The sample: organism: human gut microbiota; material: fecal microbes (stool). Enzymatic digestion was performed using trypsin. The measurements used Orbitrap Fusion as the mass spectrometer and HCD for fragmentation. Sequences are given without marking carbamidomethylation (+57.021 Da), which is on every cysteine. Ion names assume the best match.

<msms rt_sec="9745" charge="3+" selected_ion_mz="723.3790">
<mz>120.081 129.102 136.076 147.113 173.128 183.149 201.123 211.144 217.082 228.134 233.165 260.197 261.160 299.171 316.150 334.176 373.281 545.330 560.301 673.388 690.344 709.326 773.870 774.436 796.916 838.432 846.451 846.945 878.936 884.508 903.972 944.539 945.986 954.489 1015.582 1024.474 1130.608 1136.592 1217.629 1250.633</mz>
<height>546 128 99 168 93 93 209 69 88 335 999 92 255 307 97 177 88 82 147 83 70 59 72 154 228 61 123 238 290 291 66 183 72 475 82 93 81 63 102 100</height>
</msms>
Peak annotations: 147.11 -> y1, 260.20 -> y2, 373.28 -> y3, 545.33 -> y5, 884.51 -> y8, 1136.59 -> y10, 1250.63 -> y11, 796.92 -> y15++, 846.45 -> y16++, 903.97 -> y17++, 954.49 -> y18++, 261.16 -> b2, 129.10 -> y1-H2O, 233.17 -> a2, 217.08 -> int(TD), 228.13 -> int(IN), 316.15 -> int(TDV), 120.08 -> immonium F
Shortlist:
- FITDVGATINHDPEIGDLLK (confidence 99%)
Mods: none; Share of listed intensity explained: 60%; Backbone bonds with an ion: 11 of 19; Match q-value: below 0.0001